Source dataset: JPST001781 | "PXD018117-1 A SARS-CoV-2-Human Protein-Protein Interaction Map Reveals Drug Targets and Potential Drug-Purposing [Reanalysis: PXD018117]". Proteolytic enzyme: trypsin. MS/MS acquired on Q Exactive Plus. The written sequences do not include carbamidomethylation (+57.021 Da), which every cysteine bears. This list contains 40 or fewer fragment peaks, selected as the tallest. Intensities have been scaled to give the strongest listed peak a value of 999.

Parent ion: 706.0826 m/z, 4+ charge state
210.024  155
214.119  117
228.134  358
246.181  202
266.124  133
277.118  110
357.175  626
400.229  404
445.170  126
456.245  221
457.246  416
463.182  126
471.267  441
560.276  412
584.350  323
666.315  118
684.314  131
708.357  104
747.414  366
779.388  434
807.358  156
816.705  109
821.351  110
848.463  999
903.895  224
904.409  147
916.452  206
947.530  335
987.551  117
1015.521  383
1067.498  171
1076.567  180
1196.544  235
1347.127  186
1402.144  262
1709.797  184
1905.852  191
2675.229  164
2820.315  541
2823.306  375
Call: AGHTAQVNWFHAAENGDVHAFADEVK
Est. probability: 0.90
Mods: none; Monoisotopic mass: 2820.3004 Da
Interpreted peaks: y2 = 246.181, b3 = 266.124, y6 = 708.357, b8 = 779.388, b17^2 = 903.895, y8 = 916.452, y9 = 1015.521, y24^2 = 1347.127, y16 = 1709.797, b18 = 1905.852, b25 = 2675.229
Probably co-isolated: EGFEVTYLAPQR (2+), giving y3 = 400.229, b4 = 463.182, y4 = 471.267, y5 = 584.350, y6 = 747.414, y7 = 848.463, y8 = 947.530, y9 = 1076.567